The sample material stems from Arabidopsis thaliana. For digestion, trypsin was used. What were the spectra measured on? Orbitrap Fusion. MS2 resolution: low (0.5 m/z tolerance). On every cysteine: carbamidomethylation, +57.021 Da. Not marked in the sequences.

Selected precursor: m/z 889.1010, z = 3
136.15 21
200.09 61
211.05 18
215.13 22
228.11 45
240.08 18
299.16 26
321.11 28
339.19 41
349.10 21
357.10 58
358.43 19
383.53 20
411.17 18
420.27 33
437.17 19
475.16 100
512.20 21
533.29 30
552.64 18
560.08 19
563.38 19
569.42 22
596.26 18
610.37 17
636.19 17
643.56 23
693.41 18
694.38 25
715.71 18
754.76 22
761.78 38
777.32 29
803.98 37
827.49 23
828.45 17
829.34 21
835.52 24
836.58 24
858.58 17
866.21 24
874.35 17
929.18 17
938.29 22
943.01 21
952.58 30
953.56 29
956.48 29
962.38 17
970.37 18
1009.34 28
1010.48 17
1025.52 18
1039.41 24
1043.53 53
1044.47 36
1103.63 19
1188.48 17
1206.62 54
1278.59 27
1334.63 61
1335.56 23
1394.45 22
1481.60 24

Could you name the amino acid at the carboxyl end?
K = lysine.

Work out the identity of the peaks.
321.11 (y3) | 420.27 (y4) | 533.29 (y5) | 827.49 (y7) | 956.48 (y8) | 1043.53 (y9) | 1206.62 (y10) | 1334.63 (y12) | 1481.60 (y13) | 228.11 (b2) | 357.10 (b3) | 952.58 (b10) | 1025.52 (y9-H2O) | 1188.48 (y10-H2O) | 339.19 (b3-H2O) | 596.26 (b6-H2O) | 693.41 (b7-H2O) | 694.38 (b7-NH3) | 835.52 (b9-H2O) | 200.09 (a2) | 211.05 (b2-NH3 or y4++) | 136.15 (immonium Y) | 1044.47 (y9 isotope) | 1335.56 (y12 isotope)

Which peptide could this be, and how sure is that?
1. NLEVGTPAAVMTFGAYSEYMIVSSK: 99%

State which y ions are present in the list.
y3, y4, y5, y7, y8, y9, y10, y12 and y13.

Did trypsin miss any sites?
No.